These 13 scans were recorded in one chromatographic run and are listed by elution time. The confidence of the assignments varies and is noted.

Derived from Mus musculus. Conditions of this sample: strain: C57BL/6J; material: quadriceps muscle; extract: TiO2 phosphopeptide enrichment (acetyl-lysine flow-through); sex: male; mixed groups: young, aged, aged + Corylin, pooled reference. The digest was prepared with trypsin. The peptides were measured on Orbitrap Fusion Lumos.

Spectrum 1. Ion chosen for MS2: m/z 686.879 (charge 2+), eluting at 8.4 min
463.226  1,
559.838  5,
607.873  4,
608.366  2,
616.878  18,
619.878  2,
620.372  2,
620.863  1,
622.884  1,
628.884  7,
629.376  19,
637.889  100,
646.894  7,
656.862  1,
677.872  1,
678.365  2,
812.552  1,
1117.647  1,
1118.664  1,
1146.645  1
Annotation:
463.23: y5
812.55: b3-H3PO4
637.89: precursor-H3PO4^2
677.87: precursor-H2O^2
678.37: precursor-NH3^2
Match: [+229.1629]-RK[+229.1629]S[+79.9663]GSGSR
Estimated confidence: tentative, 55%

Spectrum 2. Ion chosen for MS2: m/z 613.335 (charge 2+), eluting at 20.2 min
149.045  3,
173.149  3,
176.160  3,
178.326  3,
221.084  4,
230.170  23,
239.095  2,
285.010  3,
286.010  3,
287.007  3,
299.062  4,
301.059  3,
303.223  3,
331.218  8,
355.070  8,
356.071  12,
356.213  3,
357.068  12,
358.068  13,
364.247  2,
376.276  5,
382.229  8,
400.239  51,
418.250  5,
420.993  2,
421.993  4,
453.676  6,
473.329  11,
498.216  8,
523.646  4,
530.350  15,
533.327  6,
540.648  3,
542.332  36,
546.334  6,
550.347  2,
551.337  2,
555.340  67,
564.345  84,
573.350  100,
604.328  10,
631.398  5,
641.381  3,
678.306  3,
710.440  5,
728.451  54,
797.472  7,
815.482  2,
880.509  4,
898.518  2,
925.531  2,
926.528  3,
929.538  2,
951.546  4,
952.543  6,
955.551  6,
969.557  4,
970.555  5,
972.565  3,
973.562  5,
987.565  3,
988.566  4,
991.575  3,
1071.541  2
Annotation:
376.28: y1 +K[+229.1629]
473.33: y2 +P
530.35: y3 +G
631.40: y4 +T
728.45: y5 +P
331.22: b1 +[+229.1629]-T
498.22: b2 +S[+79.9663]
710.44: y5-H2O
356.21: y5-NH3^2
797.47: y6-H3PO4
400.24: b2-H3PO4
678.31: b4-H2O
303.22: a1
564.35: precursor-H3PO4^2
604.33: precursor-H2O^2
230.17: cleaved tag
Match: [+229.1629]-TS[+79.9663]PTGPK[+229.1629]
Estimated confidence: firm, 98%
Formula: C45[13C]8H91N10[15N]2O18P
Bond coverage: 6 of 6

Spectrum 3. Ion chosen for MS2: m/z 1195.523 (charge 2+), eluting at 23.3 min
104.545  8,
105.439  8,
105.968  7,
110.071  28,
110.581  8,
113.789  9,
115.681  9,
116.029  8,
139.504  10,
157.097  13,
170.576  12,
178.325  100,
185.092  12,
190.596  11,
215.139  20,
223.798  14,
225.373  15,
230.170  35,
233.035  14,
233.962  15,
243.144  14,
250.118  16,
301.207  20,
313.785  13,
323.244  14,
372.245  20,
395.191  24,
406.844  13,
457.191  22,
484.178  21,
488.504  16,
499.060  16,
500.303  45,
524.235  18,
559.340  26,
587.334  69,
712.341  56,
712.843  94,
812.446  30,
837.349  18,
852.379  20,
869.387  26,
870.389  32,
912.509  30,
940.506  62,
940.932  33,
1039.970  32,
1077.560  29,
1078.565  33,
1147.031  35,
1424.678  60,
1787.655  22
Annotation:
215.14: y2 +PV
301.21: b1 +[+229.1629]-A
372.25: b2 +A
500.30: b3 +Q
587.33: b4 +S
812.45: b6 +PQ
940.51: b7 +Q
1077.56: b8 +H
712.34: b12^2
869.39: y8-H3PO4
559.34: a4
912.51: a7
457.19: internal PTEE
110.07: imm(H)
230.17: cleaved tag
712.84: b12^2 isotope
1078.57: b8 isotope
Match: [+229.1629]-AAQSPQQHSSGDPTEEES[+79.9663]PV
Estimated confidence: good, 85%
Runners-up: [+229.1629]-AAQSPQQHSSGDPT[+79.9663]EEESPV (speculative, 5%)
Localization is not certain.
Formula: C92[13C]4H150N26[15N]O42P
Bond coverage: 9 of 19

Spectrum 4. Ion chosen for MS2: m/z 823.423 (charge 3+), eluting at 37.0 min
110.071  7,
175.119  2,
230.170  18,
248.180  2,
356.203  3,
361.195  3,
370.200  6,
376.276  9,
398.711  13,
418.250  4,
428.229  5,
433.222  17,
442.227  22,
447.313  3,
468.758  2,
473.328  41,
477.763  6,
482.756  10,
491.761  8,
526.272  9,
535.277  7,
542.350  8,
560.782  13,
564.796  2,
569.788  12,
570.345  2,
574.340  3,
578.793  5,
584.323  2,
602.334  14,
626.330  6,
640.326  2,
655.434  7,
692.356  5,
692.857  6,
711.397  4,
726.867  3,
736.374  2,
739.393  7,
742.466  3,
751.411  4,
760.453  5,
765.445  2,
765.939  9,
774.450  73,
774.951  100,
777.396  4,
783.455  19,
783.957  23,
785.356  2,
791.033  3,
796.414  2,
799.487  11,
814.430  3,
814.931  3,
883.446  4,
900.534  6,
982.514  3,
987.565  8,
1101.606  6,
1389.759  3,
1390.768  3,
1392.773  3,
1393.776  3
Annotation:
376.28: y1 +K[+229.1629]
473.33: y2 +P
640.33: y3 +S[+79.9663]
418.25: b2 +[+229.1629]-ST
602.33: b4 +PS
739.39: b5 +H
370.20: b5^2
796.41: b6 +G
398.71: b6^2
883.45: b7 +S
442.23: b7^2
982.51: b8 +V
491.76: b8^2
535.28: b9^2 +S
578.79: b10^2 +S
692.36: b12^2 +LN
542.35: y3-H3PO4
655.43: y4-H3PO4
742.47: y5-H3PO4
799.49: y6-H3PO4
900.53: y7-H3PO4
987.57: y8-H3PO4
1101.61: y9-H3PO4
584.32: b4-H2O
361.20: b5-H2O^2
433.22: b7-H2O^2
482.76: b8-H2O^2
526.27: b9-H2O^2
569.79: b10-H2O^2
626.33: b11-H2O^2
726.87: b13-H2O^2
777.40: b14-H2O^2
574.34: a4
711.40: a5
110.07: imm(H)
230.17: cleaved tag
692.86: b12^2 isotope
Match: [+229.1629]-STPSHGSVSSLNSTGSLS[+79.9663]PK[+229.1629]
Estimated confidence: firm, 99%
Formula: C95[13C]8H173N26[15N]2O39P
Bond coverage: 12 of 19
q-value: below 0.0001

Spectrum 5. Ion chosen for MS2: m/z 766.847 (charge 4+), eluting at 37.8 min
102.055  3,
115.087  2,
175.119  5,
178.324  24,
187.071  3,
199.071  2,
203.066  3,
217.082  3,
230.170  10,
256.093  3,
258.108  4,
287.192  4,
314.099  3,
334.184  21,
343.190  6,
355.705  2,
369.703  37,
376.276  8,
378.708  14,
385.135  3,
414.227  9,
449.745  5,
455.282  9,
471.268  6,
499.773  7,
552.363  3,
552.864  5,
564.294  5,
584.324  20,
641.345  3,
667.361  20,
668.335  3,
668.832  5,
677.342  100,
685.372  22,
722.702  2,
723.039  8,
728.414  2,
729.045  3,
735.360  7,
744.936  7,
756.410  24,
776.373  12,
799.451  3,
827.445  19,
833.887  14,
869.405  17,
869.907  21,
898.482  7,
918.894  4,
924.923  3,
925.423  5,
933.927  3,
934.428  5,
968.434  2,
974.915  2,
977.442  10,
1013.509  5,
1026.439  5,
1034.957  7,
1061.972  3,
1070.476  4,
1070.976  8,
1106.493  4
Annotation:
175.12: y1 +R
471.27: y5
499.77: y9^2
564.29: y10^2 +E
677.34: y12^2 +PE
1026.44: y18^2
287.19: b1 +[+229.1629]-G
455.28: b3 +PA
584.32: b4 +E
685.37: b5 +T
756.41: b6 +A
827.45: b7 +A
898.48: b8 +A
1013.51: b9 +D
668.34: y12-H2O^2
668.83: y12-NH3^2
776.37: y14-H3PO4^2
833.89: y15-H3PO4^2
869.41: y16-H3PO4^2
933.93: y17-H3PO4^2
977.44: y18-H3PO4^2
1034.96: y19-H3PO4^2
1070.48: y20-H3PO4^2
667.36: b5-H2O
728.41: a6
799.45: a7
187.07: internal AD
199.07: internal SE-H2O
203.07: internal DS
217.08: internal SE
258.11: internal AAD
102.06: imm(E)
230.17: cleaved tag
869.91: y16-H3PO4^2 isotope
934.43: y17-H3PO4^2 isotope
1070.98: y20-H3PO4^2 isotope
Match: [+229.1629]-GPAETAAADSEADT[+79.9663]DPEEERIEAGPAR
Estimated confidence: firm, 99%
Formula: C119[13C]4H196N34[15N]O54P
Bond coverage: 13 of 26
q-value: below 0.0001

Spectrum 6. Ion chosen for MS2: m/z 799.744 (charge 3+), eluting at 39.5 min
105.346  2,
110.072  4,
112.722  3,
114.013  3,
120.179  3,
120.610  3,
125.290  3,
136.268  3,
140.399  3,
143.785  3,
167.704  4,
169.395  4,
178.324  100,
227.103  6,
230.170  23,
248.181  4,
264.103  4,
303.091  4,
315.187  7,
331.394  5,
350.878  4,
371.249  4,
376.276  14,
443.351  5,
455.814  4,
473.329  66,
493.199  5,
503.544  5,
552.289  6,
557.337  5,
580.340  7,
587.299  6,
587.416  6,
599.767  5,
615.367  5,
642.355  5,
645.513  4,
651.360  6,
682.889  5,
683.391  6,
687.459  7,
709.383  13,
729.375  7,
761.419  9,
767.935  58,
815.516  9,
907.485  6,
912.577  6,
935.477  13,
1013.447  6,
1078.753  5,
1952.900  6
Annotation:
376.28: y1 +K[+229.1629]
473.33: y2 +P
687.46: y4 +TI
815.52: y6 +GA
912.58: y7 +P
580.34: b3 +[+229.1629]-VNH
709.38: b4 +E
935.48: b6 +PE
552.29: b8^2 +PA
682.89: y13-H3PO4^2
907.49: a6
110.07: imm(H)
230.17: cleaved tag
683.39: y13-H3PO4^2 isotope
Match: [+229.1629]-VNHEPEPASGAS[+79.9663]PGATIPK[+229.1629]
Estimated confidence: good, 85%
Runners-up: [+229.1629]-VNHEPEPAS[+79.9663]GASPGATIPK[+229.1629] (speculative, 15%)
Localization is not certain.
Formula: C96[13C]8H168N25[15N]2O35P
Bond coverage: 9 of 18

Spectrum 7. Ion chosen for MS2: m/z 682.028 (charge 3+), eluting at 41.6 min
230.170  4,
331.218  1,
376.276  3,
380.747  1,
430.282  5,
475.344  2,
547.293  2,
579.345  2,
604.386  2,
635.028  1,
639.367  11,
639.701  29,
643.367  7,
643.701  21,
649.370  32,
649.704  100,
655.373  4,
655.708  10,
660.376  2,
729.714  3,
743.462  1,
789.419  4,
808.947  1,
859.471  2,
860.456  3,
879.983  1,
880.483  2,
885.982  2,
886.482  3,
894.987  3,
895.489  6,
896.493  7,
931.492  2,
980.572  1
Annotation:
376.28: y1 +K[+229.1629]
475.34: y2 +V
604.39: y3 +E
380.75: y4^2 +R
430.28: y5^2 +V
331.22: b1 +[+229.1629]-T
547.29: b3 +SE
660.38: b4 +L
789.42: b5 +E
860.46: b6 +A
931.49: b7 +A
743.46: y4-NH3
579.35: y9-H3PO4^2
649.37: precursor-H3PO4^3
230.17: cleaved tag
Match: [+229.1629]-TSELEAASS[+79.9663]VREVK[+229.1629]
Estimated confidence: tentative, 55%
Runners-up: [+229.1629]-TSELEAAS[+79.9663]SVREVK[+229.1629] (tentative, 45%)
Localization is not certain.

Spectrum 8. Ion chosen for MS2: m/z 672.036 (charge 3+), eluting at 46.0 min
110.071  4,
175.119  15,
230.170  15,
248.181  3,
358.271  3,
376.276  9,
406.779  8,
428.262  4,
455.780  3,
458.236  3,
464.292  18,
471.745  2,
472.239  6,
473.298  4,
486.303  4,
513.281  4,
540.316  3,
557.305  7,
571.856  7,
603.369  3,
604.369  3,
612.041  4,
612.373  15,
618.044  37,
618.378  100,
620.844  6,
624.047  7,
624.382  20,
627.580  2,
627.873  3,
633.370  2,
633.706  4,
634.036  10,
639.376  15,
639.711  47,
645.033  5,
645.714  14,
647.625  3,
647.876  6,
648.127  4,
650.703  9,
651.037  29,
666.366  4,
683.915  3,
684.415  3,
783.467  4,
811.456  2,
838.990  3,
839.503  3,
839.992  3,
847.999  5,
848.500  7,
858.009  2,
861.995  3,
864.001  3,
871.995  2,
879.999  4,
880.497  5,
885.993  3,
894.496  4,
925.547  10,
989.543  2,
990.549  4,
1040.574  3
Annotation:
175.12: y1 +R
486.30: y4 +PTL
989.54: y9
513.28: b4^2
925.55: y9-CH4SO
1040.57: y10-CH4SO
406.78: b3-H3PO4^2
464.29: b4-H3PO4^2
358.27: a1
639.38: precursor-H3PO4^3
650.70: precursor-CH4SO^3
666.37: precursor-NH3^3
230.17: cleaved tag
Match: [+229.1629]-RK[+229.1629]S[+79.9663]DSGVM[+15.9949]LPTLR
Estimated confidence: good, 90%
Formula: C77[13C]8H151N22[15N]2O27PS
Bond coverage: 3 of 12
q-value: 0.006

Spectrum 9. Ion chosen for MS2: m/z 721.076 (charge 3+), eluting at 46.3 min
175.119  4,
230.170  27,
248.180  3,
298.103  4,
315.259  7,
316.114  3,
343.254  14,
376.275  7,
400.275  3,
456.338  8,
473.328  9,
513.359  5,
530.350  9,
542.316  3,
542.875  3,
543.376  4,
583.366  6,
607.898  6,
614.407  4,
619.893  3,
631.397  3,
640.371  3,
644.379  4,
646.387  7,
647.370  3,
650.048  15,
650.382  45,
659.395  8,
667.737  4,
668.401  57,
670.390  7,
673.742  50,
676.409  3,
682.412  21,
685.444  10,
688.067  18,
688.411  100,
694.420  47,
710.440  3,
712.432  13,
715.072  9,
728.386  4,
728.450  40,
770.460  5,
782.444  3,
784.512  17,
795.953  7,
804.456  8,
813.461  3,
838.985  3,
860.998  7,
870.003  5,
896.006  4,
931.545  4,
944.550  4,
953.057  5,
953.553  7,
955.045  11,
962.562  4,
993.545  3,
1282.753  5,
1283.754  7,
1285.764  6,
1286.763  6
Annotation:
376.28: y1 +K[+229.1629]
473.33: y2 +P
530.35: y3 +G
631.40: y4 +T
728.45: y5 +P
343.25: b1 +[+229.1629]-L
456.34: b2 +I
513.36: b3 +G
614.41: b4 +T
685.44: b5 +A
784.51: b6 +V
583.37: b9^2 +PQR
710.44: y5-H2O
640.37: y10-H3PO4^2
804.46: y14-H3PO4^2
861.00: y15-H3PO4^2
668.40: b11-H3PO4^2
315.26: a1
688.41: precursor-H3PO4^3
715.07: precursor-H2O^3
230.17: cleaved tag
Match: [+229.1629]-LIGTAVPQRTS[+79.9663]PTGPK[+229.1629]
Estimated confidence: good, 95%
Formula: C87[13C]8H164N23[15N]2O29P
Bond coverage: 12 of 15
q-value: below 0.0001

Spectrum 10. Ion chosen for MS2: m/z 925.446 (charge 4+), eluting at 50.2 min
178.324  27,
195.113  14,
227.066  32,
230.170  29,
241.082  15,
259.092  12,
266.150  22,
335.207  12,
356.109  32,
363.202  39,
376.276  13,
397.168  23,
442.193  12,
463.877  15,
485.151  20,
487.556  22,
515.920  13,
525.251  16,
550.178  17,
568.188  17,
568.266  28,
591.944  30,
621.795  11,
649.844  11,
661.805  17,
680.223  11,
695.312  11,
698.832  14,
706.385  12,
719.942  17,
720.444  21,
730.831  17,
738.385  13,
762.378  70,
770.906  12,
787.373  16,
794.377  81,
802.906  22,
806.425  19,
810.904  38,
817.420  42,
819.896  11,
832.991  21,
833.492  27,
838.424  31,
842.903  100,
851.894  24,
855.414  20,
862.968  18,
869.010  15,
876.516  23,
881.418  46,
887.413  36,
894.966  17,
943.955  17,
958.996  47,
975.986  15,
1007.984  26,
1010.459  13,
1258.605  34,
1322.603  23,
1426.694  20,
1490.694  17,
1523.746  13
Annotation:
881.42: y7
1010.46: y8 +E
1322.60: y11 +PSQ
661.81: y11^2
1490.69: y13 +PA
794.38: y14^2 +P
842.90: y15^2 +P
397.17: b1 +[+229.1629]-S[+79.9663]
621.80: b9^2
695.31: b10^2 +M[+15.9949]
463.88: b10^3
730.83: b11^2 +A
487.56: b11^3
787.37: b12^2 +I
525.25: b12^3
851.89: b13^2 +E
568.27: b13^3
887.41: b14^2 +A
591.94: b14^3
943.96: b15^2 +L
1007.98: b16^2 +Q
817.42: y7-CH4SO
1258.61: y11-CH4SO
1426.69: y13-CH4SO
1523.75: y14-CH4SO
762.38: y14-CH4SO^2
810.90: y15-CH4SO^2
738.39: b12-H3PO4^2
802.91: b13-H3PO4^2
838.42: b14-H3PO4^2
894.97: b15-H3PO4^2
959.00: b16-H3PO4^2
195.11: internal PP
266.15: internal PPA
363.20: internal PPPA
442.19: internal PSQE
230.17: cleaved tag
Match: [+229.1629]-S[+79.9663]PARPASEHM[+15.9949]AIEALQPPPAPSQEPEVAM[+15.9949]YR
Estimated confidence: firm, 98%
Formula: C154[13C]4H250N42[15N]O53PS2
Bond coverage: 14 of 30
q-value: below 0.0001

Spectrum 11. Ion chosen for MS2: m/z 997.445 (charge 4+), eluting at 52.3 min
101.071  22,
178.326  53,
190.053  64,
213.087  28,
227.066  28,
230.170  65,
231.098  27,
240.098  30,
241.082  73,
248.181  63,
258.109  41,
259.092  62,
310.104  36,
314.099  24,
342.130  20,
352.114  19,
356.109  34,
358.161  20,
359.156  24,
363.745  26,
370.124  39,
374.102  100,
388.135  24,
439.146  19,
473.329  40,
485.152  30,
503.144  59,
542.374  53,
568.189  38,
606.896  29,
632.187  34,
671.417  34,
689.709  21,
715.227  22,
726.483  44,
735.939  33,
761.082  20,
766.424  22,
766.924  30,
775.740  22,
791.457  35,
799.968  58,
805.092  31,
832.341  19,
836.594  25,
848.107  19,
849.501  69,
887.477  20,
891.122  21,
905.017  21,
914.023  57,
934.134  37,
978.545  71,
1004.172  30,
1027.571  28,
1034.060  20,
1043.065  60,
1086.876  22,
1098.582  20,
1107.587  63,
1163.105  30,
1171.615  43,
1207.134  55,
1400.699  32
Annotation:
473.33: y2 +PK[+229.1629]
726.48: y4 +PR
363.75: y4^2
542.37: y5^2 +K[+229.1629]
606.90: y6^2 +E
671.42: y7^2 +E
735.94: y8^2 +E
799.97: y9^2 +Q
849.50: y10^2 +V
914.02: y11^2 +E
978.55: y12^2 +E
1043.07: y13^2 +E
1107.59: y14^2 +E
1171.62: y15^2 +Q
1207.13: y16^2 +A
805.09: y16^3
848.11: y17^3 +E
891.12: y18^3 +E
1400.70: y19^2 +E
934.13: y19^3
190.05: b1 +[+42.0106]-M[+15.9949]
791.46: y9-NH3^2
905.02: y11-H2O^2
1034.06: y13-H2O^2
1098.58: y14-H2O^2
1163.11: y15-NH3^2
374.10: b3-H3PO4
503.14: b4-H3PO4
632.19: b5-H3PO4
213.09: internal ET-H2O
231.10: internal ET
240.10: internal EQ-H2O
241.08: internal EE-H2O
258.11: internal EQ
259.09: internal EE
358.16: internal VEE
359.16: internal TEQ
370.12: internal EEE-H2O
388.14: internal EEE
101.07: imm(Q)
230.17: cleaved tag
Match: [+42.0106]-M[+15.9949]S[+79.9663]DEETEQVEEEAQEEEEVQEEEK[+229.1629]PRPK[+229.1629]
Estimated confidence: firm, 99%
Formula: C155[13C]8H259N38[15N]2O71PS
Bond coverage: 18 of 27
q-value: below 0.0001

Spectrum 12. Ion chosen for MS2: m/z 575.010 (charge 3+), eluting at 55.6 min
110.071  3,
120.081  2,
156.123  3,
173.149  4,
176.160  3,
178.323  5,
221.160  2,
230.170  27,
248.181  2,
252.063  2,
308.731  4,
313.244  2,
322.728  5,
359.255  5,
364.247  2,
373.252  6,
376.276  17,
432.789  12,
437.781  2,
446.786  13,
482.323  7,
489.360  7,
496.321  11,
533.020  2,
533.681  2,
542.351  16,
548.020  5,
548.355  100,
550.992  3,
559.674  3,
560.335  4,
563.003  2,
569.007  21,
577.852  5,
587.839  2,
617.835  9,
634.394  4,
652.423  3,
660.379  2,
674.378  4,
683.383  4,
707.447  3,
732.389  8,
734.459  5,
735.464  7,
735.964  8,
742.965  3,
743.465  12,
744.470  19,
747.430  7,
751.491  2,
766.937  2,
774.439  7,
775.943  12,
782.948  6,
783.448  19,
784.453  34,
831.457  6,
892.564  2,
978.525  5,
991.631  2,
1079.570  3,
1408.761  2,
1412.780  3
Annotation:
376.28: y1 +K[+229.1629]
489.36: y2 +L
732.39: y3 +Y[+79.9663]
831.46: y4 +V
978.53: y5 +F
1079.57: y6 +T
322.73: b2^2 +[+229.1629]-GK[+229.1629]
373.25: b3^2 +T
892.56: b4 +F
446.79: b4^2
991.63: b5 +V
496.32: b5^2
617.84: b6^2 +Y[+79.9663]
674.38: b7^2 +L
364.25: b3-H2O^2
437.78: b4-H2O^2
542.35: precursor-H3PO4^3
569.01: precursor-H2O^3
120.08: imm(F)
230.17: cleaved tag
Match: [+229.1629]-GK[+229.1629]TFVY[+79.9663]LK[+229.1629]
Estimated confidence: firm, 99%
Formula: C71[13C]12H135N13[15N]3O20P
Bond coverage: 6 of 7
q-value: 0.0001

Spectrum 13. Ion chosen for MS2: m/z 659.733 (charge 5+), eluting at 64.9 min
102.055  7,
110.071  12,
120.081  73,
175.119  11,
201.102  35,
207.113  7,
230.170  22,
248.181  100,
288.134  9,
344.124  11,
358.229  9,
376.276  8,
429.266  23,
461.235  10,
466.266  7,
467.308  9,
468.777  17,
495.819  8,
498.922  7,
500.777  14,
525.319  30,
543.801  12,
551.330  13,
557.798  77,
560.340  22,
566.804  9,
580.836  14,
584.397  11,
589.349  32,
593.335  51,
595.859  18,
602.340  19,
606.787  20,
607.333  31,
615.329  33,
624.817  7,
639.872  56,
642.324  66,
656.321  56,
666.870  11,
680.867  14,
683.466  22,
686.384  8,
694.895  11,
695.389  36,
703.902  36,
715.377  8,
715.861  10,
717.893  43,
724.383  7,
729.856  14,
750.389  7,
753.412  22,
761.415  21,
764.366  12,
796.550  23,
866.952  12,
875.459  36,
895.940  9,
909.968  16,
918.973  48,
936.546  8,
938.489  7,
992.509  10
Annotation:
175.12: y1 +R
615.33: y5
584.40: b4
683.47: b5 +V
796.55: b6 +I
467.31: b7^2 +H
495.82: b8^2 +G
560.34: b9^2 +E
595.86: b10^2 +A
624.82: y11-H3PO4^2
551.33: b9-H2O^2
656.32: precursor-NH3^5
102.06: imm(E)
110.07: imm(H)
230.17: cleaved tag
Match: [+229.1629]-LGIAVIHGEAQDAESDLVDGRHS[+79.9663]PPM[+15.9949]VR
Estimated confidence: fair, 80%
Runners-up: [+229.1629]-LGIAVIHGEAQDAES[+79.9663]DLVDGRHSPPM[+15.9949]VR (speculative, 5%)
Localization is not certain.